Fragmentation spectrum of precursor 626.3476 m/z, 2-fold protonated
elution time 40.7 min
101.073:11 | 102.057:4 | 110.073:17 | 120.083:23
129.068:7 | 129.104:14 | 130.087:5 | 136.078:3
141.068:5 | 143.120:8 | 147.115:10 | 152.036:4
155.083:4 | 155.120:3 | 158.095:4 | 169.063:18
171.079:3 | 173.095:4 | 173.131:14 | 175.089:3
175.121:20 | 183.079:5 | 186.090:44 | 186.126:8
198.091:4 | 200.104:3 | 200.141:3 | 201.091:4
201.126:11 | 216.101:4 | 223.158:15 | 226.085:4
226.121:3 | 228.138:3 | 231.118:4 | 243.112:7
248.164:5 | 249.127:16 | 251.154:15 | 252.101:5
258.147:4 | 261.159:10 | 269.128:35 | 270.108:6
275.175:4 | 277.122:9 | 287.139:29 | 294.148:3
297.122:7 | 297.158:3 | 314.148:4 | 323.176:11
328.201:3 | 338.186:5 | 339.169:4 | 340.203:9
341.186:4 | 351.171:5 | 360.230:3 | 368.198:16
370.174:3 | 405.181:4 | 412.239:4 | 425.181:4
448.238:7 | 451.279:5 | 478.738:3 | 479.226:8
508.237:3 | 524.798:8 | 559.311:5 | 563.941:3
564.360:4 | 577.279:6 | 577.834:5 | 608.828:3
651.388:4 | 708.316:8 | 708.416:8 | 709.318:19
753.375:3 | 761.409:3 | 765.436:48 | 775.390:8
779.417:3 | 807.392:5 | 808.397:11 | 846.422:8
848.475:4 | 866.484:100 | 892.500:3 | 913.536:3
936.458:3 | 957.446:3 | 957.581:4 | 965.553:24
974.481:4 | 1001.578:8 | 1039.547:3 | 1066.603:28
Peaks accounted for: y1 at 175.121; y2 at 338.186; y4 at 564.360; y5 at 651.388; y6 at 708.416; y7 at 765.436; y8 at 866.484; y9 at 965.553; y10 at 1066.603; b2 at 186.090; b3 at 287.139; y8-H2O at 848.475; y10-H2O++ at 524.798; b2-NH3 at 169.063; b3-H2O at 269.128; b4-H2O at 368.198; a2 at 158.095; internal-TV-CO at 173.131; internal-TGG-H2O at 198.091; internal-TV at 201.126; internal-TGG at 216.101; internal-VTG at 258.147; imm(Q) at 101.073; imm(Y) at 136.078
Leading candidate: GQTVTGGSILYR
Match confidence: secure, 99%
PTMs: none
Elemental formula: C54H90N16O18
Theoretical neutral mass: 1250.6619 Da
Explained intensity: 49%
Bonds covered: 9 of 11
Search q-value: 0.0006
Taxon: Carnobacterium maltaromaticum
Measured neutral mass: 1250.681 Da
Order not shown by the fragments: G1-Q2

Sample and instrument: Sample details: material: bacterial cells; medium: meat simulation medium; time: exponential growth phase. Protease: trypsin. Acquired on Q Exactive HF-X with HCD.